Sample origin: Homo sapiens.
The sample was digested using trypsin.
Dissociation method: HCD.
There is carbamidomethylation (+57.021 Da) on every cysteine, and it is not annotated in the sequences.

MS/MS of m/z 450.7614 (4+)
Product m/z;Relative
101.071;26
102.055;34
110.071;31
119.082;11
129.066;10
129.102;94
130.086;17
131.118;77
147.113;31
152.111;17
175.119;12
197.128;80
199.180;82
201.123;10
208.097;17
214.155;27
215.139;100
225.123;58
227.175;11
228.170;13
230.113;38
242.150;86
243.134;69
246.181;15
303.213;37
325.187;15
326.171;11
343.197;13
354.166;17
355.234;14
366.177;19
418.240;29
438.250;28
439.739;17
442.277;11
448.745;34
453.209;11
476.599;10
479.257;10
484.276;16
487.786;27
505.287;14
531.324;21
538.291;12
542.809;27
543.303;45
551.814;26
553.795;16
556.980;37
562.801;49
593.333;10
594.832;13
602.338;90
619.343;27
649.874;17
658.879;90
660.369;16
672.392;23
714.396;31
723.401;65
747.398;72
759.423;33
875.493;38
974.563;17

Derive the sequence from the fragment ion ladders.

At charge 4+, a precursor m/z of 450.7614 gives a neutral mass of 1799.016 Da.

y ions read from the C-terminal end; the starting point is water plus a proton (19.018):
y1 147.113: +128.095 = K
y2 303.213: +156.100 = R
y3 418.240: +115.027 = D
y4 531.324: +113.084 = L/I
y5 660.369: +129.045 = E
y6 747.398: +87.029 = S
y7 875.493: +128.095 = K
y8 974.563: +99.070 = V
From the final y ion to the whole peptide (MH+): 825.46 = residues not identified by this step

The b series is read from the N-terminus and starts from a proton (1.007):
b2 242.150: +241.143 = perhaps L/I + Q (order unknown)
b3 355.234: +113.084 = L/I
b4 484.276: +129.042 = E

The complement of y 974.563 lies 342.19 from b 484.276: perhaps R + W (order unknown)

What the steps support is {241.143}LE{342.19}VKSELDRK; they leave the rest open. Leu and Ile weigh the same, so both are written L.

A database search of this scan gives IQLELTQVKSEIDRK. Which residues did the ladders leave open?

241.143 Da is IQ, whose residues add up to 241.143.
342.19 Da is LTQ, whose residues add up to 342.190.
Peptide mass: 1799.015 Da (calculated).

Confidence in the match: very high
Annotation: 215.139 (int LT); 129.102 (y1-H2O); 658.879 (y11²⁺); 602.338 (y10²⁺); 242.150 (b2); 197.128 (int LT-H2O); 747.398 (y6); 243.134 (int LE); 723.401 (y12²⁺); 225.123 (b2-NH3); 543.303 (y9-NH3²⁺); 875.493 (y7); 230.113 (int TQ); 303.213 (y2); 102.055 (imm. E); 714.396 (y12-H2O²⁺); 147.113 (y1); 418.240 (y3); 438.250 (y7²⁺); 214.155 (a2); 487.786 (y8²⁺); 542.809 (y9-H2O²⁺); 101.071 (imm. Q); 551.814 (y9²⁺); 531.324 (y4); 130.086 (y1-NH3); 649.874 (y11-H2O²⁺); 974.563 (y8); 152.111 (y2²⁺); 660.369 (y5); 484.276 (b4); 325.187 (int LTQ-H2O); 355.234 (b3); 343.197 (int LTQ); 228.170 (int VK); 593.333 (y10-H2O²⁺)